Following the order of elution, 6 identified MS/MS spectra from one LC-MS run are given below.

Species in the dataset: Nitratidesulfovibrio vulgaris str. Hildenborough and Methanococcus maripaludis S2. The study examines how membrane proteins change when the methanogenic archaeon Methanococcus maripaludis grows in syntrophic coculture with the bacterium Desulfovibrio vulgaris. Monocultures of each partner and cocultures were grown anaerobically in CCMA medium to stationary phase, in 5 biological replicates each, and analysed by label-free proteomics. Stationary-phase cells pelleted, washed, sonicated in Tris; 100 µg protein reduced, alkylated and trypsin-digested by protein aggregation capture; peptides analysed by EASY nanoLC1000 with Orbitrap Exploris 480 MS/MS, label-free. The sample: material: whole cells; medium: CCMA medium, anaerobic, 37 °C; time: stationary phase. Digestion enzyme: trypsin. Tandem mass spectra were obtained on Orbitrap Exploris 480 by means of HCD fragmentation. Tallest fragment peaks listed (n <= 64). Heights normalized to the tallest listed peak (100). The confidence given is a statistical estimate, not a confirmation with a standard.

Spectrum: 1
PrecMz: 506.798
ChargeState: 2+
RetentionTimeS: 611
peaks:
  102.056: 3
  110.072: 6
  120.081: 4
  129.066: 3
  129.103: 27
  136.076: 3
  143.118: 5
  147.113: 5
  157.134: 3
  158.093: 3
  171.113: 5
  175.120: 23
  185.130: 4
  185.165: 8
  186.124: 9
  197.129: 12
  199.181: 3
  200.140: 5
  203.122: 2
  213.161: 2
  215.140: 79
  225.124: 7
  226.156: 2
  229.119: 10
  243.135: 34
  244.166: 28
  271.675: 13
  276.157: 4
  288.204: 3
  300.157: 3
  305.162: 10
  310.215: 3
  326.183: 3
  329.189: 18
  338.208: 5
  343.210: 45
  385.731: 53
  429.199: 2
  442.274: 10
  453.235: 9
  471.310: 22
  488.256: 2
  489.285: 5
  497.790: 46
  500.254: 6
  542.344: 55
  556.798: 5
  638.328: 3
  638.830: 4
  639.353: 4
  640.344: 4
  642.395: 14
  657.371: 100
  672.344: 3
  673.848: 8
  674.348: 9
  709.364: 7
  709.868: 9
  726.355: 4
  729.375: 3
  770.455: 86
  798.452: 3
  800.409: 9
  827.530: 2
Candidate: EIIDAKPAR
Posterior probability: 99%
Elemental formula: C44H77N13O14
Source protein: Enolpyruvate transferase domain-containing protein (DVU_0843, Q72DT6)
Organism: Nitratidesulfovibrio vulgaris
Fragment ions: a1 at 102.06, y1-NH3 at 158.09, y1 at 175.12, int. AK at 200.14, a2 at 215.14, b2-H2O at 225.12, int. KP at 226.16, int. ID at 229.12, b2 at 243.14, y5++ at 271.68, int. IDA at 300.16, y3-NH3 at 326.18, y6++ at 329.19, b3-H2O at 338.21, y3 at 343.21, y7++ at 385.73, y8++ at 442.27, b4-H2O at 453.24, y4 at 471.31, prec-H2O++ at 497.79, y5 at 542.34, y6-H2O at 639.35, y6-NH3 at 640.34, y6 at 657.37, y7 at 770.46

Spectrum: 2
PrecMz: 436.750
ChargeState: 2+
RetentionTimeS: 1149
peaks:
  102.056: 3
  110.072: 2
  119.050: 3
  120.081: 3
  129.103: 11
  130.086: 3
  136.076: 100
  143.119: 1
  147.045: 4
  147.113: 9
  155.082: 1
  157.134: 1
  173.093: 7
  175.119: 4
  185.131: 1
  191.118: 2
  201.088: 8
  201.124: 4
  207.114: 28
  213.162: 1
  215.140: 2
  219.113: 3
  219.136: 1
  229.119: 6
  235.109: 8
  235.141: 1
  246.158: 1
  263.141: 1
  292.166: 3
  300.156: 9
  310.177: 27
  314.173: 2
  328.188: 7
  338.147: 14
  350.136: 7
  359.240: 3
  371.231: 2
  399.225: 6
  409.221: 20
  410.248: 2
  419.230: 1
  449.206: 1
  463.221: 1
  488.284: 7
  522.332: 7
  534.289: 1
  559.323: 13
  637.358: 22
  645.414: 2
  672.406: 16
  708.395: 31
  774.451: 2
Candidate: AELAELAR
Posterior probability: 99%
Elemental formula: C37H65N11O13
Source protein: 4-hydroxy-tetrahydrodipicolinate reductase (dapB, Q72BM6)
Organism: Nitratidesulfovibrio vulgaris
Fragment ions: imm E at 102.06, a2 at 173.09, y1 at 175.12, b2 at 201.09, y2 at 246.16, b3 at 314.17, y3 at 359.24, y4 at 488.28, y5 at 559.32, y6 at 672.41
Further peaks fit a co-eluting peptide: YADLVYK/2 at m/z 436.23, with y1 at 147.11, b2 at 235.11, y2 at 310.18, b3 at 350.14, b4 at 463.22, y4 at 522.33, y5 at 637.36, y6 at 708.40

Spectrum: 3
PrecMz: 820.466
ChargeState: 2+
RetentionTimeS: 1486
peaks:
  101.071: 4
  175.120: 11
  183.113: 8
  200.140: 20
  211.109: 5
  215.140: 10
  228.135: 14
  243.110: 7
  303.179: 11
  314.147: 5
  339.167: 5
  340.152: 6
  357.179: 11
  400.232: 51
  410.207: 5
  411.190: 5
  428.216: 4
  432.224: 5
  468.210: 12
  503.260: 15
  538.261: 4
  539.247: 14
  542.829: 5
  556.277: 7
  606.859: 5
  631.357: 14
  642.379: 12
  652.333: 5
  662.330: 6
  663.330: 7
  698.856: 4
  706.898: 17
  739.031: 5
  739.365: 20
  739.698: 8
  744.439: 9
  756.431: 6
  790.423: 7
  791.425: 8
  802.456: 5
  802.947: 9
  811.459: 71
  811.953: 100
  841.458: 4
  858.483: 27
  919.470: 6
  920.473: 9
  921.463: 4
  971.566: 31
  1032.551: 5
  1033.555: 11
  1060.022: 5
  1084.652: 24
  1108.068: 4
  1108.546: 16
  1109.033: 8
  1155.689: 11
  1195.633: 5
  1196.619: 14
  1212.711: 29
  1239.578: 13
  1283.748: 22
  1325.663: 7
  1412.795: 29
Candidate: QVEAGALLNLKAEQR
Posterior probability: 99%
Elemental formula: C70H122N22O23
Source protein: High-molecular-weight cytochrome c (hmcA, P24092)
Organism: Nitratidesulfovibrio vulgaris
Fragment ions: a1 at 101.07, y1 at 175.12, a2 at 200.14, b2-NH3 at 211.11, b2 at 228.14, y2 at 303.18, b3-H2O at 339.17, b3-NH3 at 340.15, b3 at 357.18, b4-H2O at 410.21, b4-NH3 at 411.19, b4 at 428.22, y3 at 432.22, b5-NH3 at 468.21, y4 at 503.26, b6-H2O at 538.26, b6-NH3 at 539.25, y9++ at 542.83, b6 at 556.28, y11++ at 606.86, y5 at 631.36, y12++ at 642.38, b7-NH3 at 652.33, y13++ at 706.90, y6 at 744.44, y14++ at 756.43, prec-H2O++ at 811.46, prec-NH3++ at 811.95, y7-NH3 at 841.46, y7 at 858.48, y8 at 971.57, y9 at 1084.65, y10 at 1155.69, y11 at 1212.71, y12 at 1283.75, y13 at 1412.80
Further peaks fit a co-eluting peptide: GANAEYLEKFDPQR/2 at m/z 819.41, with b3 at 243.11, b4 at 314.15, y3 at 400.23, y5 at 662.33, y6 at 790.42, y7 at 919.47, y8 at 1032.55

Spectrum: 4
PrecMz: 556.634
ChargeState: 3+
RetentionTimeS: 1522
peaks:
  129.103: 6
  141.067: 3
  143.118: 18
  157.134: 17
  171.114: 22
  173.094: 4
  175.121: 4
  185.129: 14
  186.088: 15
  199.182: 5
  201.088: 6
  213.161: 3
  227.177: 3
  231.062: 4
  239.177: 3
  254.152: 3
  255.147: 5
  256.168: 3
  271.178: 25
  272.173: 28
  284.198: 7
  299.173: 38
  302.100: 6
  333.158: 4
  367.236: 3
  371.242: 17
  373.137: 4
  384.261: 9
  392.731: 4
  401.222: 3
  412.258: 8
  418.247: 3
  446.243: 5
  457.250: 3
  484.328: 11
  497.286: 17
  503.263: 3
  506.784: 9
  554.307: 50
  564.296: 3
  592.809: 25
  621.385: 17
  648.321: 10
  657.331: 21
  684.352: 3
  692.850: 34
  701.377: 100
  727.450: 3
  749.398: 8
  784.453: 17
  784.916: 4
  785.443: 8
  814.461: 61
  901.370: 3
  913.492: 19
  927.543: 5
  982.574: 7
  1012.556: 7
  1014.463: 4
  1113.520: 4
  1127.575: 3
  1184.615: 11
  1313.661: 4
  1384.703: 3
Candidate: VAIAEGDVEYHIVPR
Posterior probability: 99%
Elemental formula: C75H118N20O23
Source protein: Uncharacterized protein (DVU_0614, Q72EG4)
Organism: Nitratidesulfovibrio vulgaris
Fragment ions: a2 at 143.12, int. AI-CO at 157.13, b2 at 171.11, int. AE-CO at 173.09, y1 at 175.12, int. AI at 185.13, int. AE at 201.09, int. IV at 213.16, y2-NH3 at 255.15, int. AIA at 256.17, y2 at 272.17, b3 at 284.20, int. EGD at 302.10, y3 at 371.24, int. AEGD at 373.14, y6++ at 392.73, y7++ at 457.25, y4 at 484.33, y8++ at 506.78, y9++ at 564.30, y10++ at 592.81, y5 at 621.39, y11-H2O++ at 648.32, y11++ at 657.33, y12++ at 692.85, y13++ at 749.40, y6 at 784.45, y14++ at 784.92, y7 at 913.49, y8 at 1012.56, y9 at 1127.58, y10 at 1184.62, y11 at 1313.66, y12 at 1384.70
Further peaks fit a co-eluting peptide: GGAIIFGPQPR/2 at m/z 556.82, with b3 at 186.09, b4 at 299.17, b5 at 412.26, y4 at 497.29, y5 at 554.31, y6 at 701.38, y7 at 814.46, y8 at 927.54

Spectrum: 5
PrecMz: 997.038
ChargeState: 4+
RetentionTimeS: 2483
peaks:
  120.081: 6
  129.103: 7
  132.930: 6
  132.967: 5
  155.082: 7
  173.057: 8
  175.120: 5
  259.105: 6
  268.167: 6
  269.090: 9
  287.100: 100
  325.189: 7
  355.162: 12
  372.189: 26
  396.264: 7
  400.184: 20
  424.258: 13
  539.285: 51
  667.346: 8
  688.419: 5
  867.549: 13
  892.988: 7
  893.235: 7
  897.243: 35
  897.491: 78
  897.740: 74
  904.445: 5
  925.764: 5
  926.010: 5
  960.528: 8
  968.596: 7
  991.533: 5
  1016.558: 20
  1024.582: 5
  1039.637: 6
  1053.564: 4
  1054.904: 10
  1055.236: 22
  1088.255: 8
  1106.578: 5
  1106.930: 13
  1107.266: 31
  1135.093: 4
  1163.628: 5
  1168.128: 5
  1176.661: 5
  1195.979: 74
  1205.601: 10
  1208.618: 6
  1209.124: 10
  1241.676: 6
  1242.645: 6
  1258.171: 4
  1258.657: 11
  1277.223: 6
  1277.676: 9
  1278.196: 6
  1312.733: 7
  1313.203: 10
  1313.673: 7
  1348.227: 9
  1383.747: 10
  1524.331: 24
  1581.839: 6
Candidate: DGNIPGLGVDPALAAAAFSAEKGVWSDKAHATPQGVVVLR
Posterior probability: 90%
Elemental formula: C178H282N50O54
Source protein: Periplasmic chaperone PpiD (DVU_1065, Q72D64)
Organism: Nitratidesulfovibrio vulgaris
Fragment ions: imm F at 120.08, int. PG at 155.08, b2 at 173.06, y1 at 175.12, a3 at 259.11, int. IPG at 268.17, b3-H2O at 269.09, b3 at 287.10, int. NIP at 325.19, a4 at 372.19, b4 at 400.18, int. PGLGV at 424.26, int. PGLGVD at 539.29, b7 at 667.35, y13++ at 688.42, y8 at 867.55, y18++ at 960.53, y9 at 968.60, y30+++ at 1016.56, y19++ at 1024.58, y10 at 1039.64, y31+++ at 1054.90, y31+++ 13C at 1055.24, y33+++ at 1106.93, y33+++ 13C at 1107.27, y35+++ at 1163.63, y22++ at 1168.13, y36+++ at 1195.98, y23++ at 1241.68, y26++ at 1348.23, y27++ at 1383.75, y30++ at 1524.33, y31++ at 1581.84

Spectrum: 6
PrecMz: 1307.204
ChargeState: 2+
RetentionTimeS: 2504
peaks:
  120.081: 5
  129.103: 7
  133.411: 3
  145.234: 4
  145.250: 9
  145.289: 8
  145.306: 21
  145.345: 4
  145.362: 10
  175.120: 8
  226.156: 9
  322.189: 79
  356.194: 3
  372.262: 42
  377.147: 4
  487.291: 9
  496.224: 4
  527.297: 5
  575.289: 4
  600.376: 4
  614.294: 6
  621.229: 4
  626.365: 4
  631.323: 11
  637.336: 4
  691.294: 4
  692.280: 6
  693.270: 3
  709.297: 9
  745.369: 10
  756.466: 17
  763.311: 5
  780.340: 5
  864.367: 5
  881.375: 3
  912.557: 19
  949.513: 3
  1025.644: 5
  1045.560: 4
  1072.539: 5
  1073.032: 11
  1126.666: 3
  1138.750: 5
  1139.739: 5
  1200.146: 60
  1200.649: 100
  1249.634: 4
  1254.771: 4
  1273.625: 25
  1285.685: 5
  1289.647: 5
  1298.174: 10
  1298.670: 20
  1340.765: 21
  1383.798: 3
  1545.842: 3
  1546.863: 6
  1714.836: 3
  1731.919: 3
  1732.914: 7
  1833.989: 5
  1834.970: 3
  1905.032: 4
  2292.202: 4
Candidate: VDVGRVPLYLLDTNIAENPPDFR
Posterior probability: 90%
Elemental formula: C118H185N31O36
Source protein: glycogen phosphorylase (DVU_2349, Q729K1)
Organism: Nitratidesulfovibrio vulgaris
Fragment ions: imm F at 120.08, y1 at 175.12, y2 at 322.19, int. PLYL at 487.29, b5 at 527.30, int. PLYLL at 600.38, y5-NH3 at 614.29, b6 at 626.37, y5 at 631.32, y6 at 745.37, y21++ at 1200.15, y21++ 13C at 1200.65, y11 at 1273.63, b12 at 1340.77, b21 at 2292.20